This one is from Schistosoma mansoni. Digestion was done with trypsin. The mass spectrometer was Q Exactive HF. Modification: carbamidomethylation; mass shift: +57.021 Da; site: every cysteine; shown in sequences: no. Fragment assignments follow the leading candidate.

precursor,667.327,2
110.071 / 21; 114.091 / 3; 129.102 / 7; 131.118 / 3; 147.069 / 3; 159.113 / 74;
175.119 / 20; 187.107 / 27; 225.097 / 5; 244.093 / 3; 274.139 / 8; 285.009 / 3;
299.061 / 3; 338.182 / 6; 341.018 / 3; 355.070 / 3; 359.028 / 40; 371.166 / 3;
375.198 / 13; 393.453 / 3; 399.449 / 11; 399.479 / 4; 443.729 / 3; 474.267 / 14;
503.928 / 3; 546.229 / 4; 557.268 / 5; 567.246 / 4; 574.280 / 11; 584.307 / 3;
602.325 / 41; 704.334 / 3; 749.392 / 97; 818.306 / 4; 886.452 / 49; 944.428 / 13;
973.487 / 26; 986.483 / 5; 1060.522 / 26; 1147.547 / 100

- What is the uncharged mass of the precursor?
  1332.639 Da. Working: subtract the proton mass 1.00728 from the m/z, then multiply by 2.

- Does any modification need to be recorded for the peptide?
  No.

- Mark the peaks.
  [(175.119, "y1 +R"), (375.198, "y3 +AE"), (474.267, "y4 +V"), (602.325, "y5 +Q"), (749.392, "y6 +F"), (886.452, "y7 +H"), (443.729, "y7++"), (973.487, "y8 +S"), (1060.522, "y9 +S"), (1147.547, "y10 +S"), (574.280, "y10++"), (187.107, "b2 +SV"), (274.139, "b3 +S"), (567.246, "b6-H2O"), (159.113, "a2"), (225.097, "internal SH"), (110.071, "Imm-H")]

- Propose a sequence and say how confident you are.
  SVSSSHFQVAER 99%

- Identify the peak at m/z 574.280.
  m/z 574.280 is labelled y10++, which refers to the last 10 residues (SSSHFQVAER), charge 2+.

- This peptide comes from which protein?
  Serine/threonine protein phosphatase 2A regulatory subunit (G4V7Y4), residues 345 to 356.

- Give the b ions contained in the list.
  b2 and b3.

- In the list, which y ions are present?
  y1, y3, y4, y5, y6, y7, y8, y9 and y10.